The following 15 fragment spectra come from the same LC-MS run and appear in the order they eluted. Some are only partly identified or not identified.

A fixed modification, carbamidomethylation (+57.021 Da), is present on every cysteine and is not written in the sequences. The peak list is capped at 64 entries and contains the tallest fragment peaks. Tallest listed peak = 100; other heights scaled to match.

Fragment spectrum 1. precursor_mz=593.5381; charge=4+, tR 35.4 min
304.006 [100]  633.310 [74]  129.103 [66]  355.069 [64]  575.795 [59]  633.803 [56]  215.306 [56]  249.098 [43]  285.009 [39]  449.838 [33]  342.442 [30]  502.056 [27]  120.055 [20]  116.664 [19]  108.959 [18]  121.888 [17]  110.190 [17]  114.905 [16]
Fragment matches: y10++ at 575.795, y11++ at 633.310, b2-NH3 at 249.098
Proposed peptide: QHIEENQNLDSEGKKEM[+15.9949]LGR, probability 0.60

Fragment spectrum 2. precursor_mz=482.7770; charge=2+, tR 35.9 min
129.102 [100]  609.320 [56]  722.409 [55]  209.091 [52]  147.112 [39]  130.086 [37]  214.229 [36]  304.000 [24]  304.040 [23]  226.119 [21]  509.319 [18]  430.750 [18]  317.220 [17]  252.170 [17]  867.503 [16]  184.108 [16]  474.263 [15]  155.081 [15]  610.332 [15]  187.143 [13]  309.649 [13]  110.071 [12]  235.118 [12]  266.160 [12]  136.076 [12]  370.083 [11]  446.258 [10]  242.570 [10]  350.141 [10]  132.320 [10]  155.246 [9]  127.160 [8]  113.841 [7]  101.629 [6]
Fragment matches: y1 at 147.112, y3 at 317.220, y4 at 446.258, y5 at 609.320, y6 at 722.409, y1-H2O at 129.102, y1-NH3 at 130.086, b2-NH3 at 226.119, prec-NH3++ at 474.263, imm(Y) at 136.076
Proposed peptide: NKLYEGIK, probability 0.95

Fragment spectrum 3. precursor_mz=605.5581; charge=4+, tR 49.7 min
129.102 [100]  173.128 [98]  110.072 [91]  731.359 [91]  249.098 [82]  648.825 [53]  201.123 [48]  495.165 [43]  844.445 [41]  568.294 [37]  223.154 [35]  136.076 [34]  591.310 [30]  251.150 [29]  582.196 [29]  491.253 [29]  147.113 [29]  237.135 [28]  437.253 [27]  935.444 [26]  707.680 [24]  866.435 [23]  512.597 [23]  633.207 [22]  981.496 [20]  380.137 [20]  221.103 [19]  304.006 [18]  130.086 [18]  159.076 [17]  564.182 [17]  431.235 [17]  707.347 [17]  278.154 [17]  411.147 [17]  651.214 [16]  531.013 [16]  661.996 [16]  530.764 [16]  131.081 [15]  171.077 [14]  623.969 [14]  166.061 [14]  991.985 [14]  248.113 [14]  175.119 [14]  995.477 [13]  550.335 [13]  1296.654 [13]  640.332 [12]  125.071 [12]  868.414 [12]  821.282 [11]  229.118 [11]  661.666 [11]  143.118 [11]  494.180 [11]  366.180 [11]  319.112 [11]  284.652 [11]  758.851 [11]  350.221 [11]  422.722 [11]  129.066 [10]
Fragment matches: no ion series assigned
Proposed peptide: no reliable match

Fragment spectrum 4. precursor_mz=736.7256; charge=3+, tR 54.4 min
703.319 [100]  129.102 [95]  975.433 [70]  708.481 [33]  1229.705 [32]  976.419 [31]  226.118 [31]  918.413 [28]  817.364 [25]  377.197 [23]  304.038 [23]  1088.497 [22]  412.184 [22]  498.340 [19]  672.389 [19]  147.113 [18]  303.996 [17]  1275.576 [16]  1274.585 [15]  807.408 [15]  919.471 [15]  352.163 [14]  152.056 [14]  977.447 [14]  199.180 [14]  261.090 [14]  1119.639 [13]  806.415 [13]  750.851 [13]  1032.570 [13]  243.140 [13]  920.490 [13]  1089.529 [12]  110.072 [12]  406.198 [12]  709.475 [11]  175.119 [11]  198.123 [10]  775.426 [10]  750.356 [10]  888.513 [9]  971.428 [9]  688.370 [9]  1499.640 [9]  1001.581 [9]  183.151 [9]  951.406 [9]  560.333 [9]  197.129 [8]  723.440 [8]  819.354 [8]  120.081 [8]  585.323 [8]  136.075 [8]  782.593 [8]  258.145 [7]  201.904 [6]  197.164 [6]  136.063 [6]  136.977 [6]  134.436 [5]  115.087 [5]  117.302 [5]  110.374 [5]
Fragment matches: no ion series assigned
Proposed peptide: no confident match

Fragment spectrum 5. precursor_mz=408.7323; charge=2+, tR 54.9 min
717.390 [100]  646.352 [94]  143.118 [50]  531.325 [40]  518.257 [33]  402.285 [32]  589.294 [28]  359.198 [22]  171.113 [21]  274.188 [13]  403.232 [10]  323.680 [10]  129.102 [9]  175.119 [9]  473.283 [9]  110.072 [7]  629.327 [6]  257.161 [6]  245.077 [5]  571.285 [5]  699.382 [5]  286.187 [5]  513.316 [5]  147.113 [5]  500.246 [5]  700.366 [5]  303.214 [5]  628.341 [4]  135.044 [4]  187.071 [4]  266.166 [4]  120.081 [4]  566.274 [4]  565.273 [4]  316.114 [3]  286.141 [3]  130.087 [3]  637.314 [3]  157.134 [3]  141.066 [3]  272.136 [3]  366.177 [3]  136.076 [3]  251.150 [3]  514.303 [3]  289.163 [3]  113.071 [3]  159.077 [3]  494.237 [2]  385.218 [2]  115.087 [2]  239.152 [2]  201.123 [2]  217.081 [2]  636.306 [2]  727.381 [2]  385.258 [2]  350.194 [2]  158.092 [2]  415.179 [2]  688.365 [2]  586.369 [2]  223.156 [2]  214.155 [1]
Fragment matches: no ion series assigned
Proposed peptide: no peptide assigned
Some peaks fit a peptide that may have been co-isolated: DLHQAAIAINR, 3+, precursor 407.90. Ions: y1 at 175.119, y2 at 289.163, b3 at 366.177, y4 at 473.283, b4 at 494.237, b5 at 565.273, y5 at 586.369, b6 at 636.306

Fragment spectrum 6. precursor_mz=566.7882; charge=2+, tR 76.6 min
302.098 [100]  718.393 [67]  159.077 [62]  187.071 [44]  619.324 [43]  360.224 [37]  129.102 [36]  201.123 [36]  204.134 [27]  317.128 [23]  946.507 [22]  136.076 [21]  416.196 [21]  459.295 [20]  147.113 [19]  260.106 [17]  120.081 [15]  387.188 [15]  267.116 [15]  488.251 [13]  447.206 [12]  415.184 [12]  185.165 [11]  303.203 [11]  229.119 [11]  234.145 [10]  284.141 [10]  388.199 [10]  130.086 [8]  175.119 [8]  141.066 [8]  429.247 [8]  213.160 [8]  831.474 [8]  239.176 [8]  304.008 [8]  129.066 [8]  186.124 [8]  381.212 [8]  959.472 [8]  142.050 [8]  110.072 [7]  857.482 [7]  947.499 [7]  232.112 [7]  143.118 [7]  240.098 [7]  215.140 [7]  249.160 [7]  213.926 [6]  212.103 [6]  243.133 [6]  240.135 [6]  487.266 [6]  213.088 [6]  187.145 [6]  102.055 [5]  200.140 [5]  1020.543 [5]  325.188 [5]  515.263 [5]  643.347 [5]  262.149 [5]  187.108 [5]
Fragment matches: no ion series assigned
Proposed peptide: unknown

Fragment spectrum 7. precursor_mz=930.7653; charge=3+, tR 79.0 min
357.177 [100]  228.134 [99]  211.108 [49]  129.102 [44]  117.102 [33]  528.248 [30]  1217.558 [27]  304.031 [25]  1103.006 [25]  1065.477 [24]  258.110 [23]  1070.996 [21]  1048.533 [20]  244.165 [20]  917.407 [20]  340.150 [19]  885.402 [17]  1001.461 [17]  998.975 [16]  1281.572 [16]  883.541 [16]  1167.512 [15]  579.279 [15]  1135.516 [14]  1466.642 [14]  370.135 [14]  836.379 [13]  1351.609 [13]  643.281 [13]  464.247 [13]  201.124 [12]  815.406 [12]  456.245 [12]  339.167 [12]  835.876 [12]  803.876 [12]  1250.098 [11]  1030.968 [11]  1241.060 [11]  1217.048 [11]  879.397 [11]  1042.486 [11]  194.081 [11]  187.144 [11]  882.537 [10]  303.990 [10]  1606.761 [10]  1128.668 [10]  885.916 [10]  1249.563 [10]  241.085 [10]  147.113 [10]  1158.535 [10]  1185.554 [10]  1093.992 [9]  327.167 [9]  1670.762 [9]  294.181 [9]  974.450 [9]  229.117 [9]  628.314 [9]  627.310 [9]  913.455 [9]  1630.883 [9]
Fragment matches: y1 at 147.113, y2 at 294.181, y4 at 528.248, y5 at 643.281, y7 at 879.397, y9 at 1065.477, y12 at 1351.609, y13 at 1466.642, y15 at 1670.762, y15++ at 835.876, y16++ at 917.407, y19++ at 1030.968, y21++ at 1103.006, y22++ at 1167.512, y23++ at 1217.048, y24++ at 1281.572, b2 at 228.134, b3 at 357.177, b4 at 456.245, y1-H2O at 129.102, y4-CH4SO at 464.247, y5-CH4SO at 579.279, y7-CH4SO at 815.406, y9-CH4SO at 1001.461, y15-CH4SO++ at 803.876, y19-CH4SO++ at 998.975, y21-CH4SO++ at 1070.996, y21-H2O++ at 1093.992, y22-CH4SO++ at 1135.516, b2-NH3 at 211.108, b3-H2O at 339.167, b3-NH3 at 340.150, b12-H2O at 1158.535, int. EV-CO at 201.124, int. EV at 229.117, int. QE at 258.110, y15++ isotope at 836.379, y23++ isotope at 1217.558
Proposed peptide: VQEVEGSGGIYGFDASKGEHVDSM[+15.9949]FK at M+1, probability 0.90

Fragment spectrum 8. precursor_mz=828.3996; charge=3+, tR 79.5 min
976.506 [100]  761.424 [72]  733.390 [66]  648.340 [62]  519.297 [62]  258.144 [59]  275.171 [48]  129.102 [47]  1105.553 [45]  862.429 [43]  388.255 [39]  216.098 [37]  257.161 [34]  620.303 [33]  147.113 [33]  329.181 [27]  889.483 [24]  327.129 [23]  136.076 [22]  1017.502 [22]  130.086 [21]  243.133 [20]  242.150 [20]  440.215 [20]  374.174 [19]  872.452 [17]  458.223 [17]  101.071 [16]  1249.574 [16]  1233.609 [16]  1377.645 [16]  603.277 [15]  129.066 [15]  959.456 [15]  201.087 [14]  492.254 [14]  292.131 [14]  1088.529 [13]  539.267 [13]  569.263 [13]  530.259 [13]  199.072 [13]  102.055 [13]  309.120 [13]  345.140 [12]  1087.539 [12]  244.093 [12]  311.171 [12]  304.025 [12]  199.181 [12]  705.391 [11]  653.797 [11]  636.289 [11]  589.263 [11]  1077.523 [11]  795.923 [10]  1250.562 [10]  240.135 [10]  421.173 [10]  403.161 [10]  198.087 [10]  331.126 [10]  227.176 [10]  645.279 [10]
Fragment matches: no ion series assigned
Proposed peptide: no confident match

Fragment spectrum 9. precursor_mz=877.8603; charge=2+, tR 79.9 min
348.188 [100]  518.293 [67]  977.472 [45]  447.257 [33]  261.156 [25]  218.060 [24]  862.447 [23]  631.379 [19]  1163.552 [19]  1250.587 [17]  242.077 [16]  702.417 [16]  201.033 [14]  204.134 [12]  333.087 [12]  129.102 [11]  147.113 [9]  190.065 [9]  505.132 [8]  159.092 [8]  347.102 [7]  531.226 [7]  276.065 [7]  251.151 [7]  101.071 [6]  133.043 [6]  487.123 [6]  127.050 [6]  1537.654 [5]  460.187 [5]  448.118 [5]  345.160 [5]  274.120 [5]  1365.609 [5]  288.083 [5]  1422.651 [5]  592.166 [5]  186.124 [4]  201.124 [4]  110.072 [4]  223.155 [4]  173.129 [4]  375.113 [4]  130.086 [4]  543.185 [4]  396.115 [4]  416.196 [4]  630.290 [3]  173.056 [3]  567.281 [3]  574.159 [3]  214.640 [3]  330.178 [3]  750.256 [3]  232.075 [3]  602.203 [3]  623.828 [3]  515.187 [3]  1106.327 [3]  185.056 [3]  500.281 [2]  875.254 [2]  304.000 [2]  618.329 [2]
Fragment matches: no ion series assigned
Proposed peptide: none found

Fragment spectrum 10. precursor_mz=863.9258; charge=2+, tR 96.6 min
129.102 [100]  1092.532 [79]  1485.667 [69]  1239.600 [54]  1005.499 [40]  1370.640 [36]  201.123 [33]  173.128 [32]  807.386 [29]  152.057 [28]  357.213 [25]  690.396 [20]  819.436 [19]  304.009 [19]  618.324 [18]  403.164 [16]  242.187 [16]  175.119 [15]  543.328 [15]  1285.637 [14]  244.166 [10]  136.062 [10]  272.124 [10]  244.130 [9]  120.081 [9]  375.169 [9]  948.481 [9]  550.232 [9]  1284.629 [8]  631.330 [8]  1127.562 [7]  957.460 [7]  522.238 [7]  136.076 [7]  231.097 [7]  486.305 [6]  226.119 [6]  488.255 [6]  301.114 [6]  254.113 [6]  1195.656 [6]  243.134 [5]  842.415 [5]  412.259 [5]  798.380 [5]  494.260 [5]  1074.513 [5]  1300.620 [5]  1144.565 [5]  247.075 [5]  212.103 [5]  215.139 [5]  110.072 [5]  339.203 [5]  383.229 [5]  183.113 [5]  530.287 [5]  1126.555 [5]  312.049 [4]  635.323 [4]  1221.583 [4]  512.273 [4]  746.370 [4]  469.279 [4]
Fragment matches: no ion series assigned
Proposed peptide: not identified

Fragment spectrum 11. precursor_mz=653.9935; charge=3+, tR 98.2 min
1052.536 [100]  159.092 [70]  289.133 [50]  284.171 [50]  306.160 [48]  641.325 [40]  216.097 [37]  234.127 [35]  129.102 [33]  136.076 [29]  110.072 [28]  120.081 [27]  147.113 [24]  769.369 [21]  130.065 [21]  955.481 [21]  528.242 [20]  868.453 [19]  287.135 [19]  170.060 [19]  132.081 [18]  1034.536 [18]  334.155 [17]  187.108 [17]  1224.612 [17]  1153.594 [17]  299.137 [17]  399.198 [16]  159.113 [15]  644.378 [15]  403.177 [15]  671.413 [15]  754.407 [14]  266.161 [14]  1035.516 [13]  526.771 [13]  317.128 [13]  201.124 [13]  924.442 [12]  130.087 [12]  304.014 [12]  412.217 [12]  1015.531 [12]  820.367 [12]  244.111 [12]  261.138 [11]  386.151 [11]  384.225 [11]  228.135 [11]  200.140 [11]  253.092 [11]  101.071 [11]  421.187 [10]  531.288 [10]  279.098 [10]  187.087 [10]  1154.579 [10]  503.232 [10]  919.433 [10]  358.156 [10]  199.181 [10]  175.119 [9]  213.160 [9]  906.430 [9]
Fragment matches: no ion series assigned
Proposed peptide: not identified

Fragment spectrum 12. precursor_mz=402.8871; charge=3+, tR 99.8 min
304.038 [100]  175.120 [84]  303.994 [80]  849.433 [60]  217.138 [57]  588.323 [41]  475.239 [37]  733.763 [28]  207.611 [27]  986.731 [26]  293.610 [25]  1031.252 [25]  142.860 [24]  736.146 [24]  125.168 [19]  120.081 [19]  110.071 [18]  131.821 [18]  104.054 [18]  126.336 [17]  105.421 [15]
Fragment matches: y1 at 175.120, y3 at 475.239, y4 at 588.323, y6 at 849.433, a2 at 217.138, imm(M) at 104.054, imm(H) at 110.071, imm(F) at 120.081
Proposed peptide: MLLNFLHYR, probability 0.85

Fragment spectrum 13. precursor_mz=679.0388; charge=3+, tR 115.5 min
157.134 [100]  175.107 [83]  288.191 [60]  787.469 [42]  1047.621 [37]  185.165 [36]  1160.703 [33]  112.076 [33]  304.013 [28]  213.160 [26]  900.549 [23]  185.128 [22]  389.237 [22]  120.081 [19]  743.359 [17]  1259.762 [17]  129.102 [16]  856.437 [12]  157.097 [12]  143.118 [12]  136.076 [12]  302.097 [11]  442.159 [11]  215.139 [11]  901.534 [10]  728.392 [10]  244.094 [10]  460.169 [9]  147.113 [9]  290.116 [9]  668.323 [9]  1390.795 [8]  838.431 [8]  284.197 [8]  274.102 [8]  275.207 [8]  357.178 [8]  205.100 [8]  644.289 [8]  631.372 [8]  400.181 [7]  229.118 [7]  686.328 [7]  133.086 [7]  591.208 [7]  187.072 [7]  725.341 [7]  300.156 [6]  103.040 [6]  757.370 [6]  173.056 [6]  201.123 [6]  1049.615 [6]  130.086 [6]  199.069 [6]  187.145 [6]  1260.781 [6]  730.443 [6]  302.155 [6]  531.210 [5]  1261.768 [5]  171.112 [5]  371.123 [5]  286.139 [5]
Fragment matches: no ion series assigned
Proposed peptide: none found

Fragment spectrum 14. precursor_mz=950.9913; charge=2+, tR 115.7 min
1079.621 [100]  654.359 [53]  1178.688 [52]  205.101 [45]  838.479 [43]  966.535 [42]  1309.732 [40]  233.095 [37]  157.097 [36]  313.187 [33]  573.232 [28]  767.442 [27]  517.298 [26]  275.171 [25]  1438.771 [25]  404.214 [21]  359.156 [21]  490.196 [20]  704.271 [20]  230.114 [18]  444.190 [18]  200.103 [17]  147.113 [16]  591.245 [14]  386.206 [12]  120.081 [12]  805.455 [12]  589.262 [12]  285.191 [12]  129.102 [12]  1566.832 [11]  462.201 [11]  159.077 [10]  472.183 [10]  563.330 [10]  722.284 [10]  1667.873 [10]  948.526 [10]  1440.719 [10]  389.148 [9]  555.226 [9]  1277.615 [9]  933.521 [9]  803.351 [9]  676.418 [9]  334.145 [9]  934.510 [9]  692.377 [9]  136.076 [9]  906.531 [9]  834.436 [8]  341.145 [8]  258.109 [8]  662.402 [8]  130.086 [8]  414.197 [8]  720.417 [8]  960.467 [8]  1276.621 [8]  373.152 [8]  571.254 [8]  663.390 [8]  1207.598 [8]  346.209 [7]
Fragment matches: y1 at 147.113, y3 at 275.171, y4 at 404.214, y5 at 517.298, y6 at 654.359, y7 at 767.442, y8 at 838.479, y9 at 966.535, y10 at 1079.621, y11 at 1178.688, y12 at 1309.732, y13 at 1438.771, y15 at 1566.832, y16 at 1667.873, y16++ at 834.436, b2 at 233.095, b3 at 334.145, b5 at 462.201, b6 at 591.245, b7 at 722.284, y1-H2O at 129.102, y1-NH3 at 130.086, y4-H2O at 386.206, y9-H2O at 948.526, b4-H2O at 373.152, b5-H2O at 444.190, b6-H2O at 573.232, b7-H2O at 704.271, a2 at 205.101, int. TG at 159.077, int. QA at 200.103, int. TGA at 230.114, int. GAE at 258.109, int. IQA at 313.187, int. TGAE at 359.156, int. GAEM at 389.148
Proposed peptide: TMTGAEMVIQALHLEGAK at M+1, probability 0.90

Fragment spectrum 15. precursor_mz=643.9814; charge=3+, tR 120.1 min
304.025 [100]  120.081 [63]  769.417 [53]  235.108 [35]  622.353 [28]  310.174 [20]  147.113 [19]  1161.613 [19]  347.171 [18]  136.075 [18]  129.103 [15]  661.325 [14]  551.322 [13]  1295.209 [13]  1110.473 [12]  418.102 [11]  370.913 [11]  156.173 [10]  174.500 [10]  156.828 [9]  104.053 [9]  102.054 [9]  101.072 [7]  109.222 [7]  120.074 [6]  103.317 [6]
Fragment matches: y1 at 147.113, y2 at 310.174, y4 at 551.322, y5 at 622.353, y6 at 769.417, y1-H2O at 129.103, int. FAQ at 347.171, imm(Q) at 101.072, imm(E) at 102.054, imm(M) at 104.053, imm(F) at 120.081, imm(Y) at 136.075
Proposed peptide: MEANSASLDEIFAQLYK, probability 0.90

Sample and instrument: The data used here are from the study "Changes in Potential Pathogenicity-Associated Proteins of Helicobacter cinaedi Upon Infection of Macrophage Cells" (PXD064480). Origin (species): Helicobacter cinaedi CCUG 18818 = ATCC BAA-847. Conditions of this sample: strain: ATCC BAA-847. Protein digestion was performed with trypsin. Spectra were acquired on Q Exactive HF.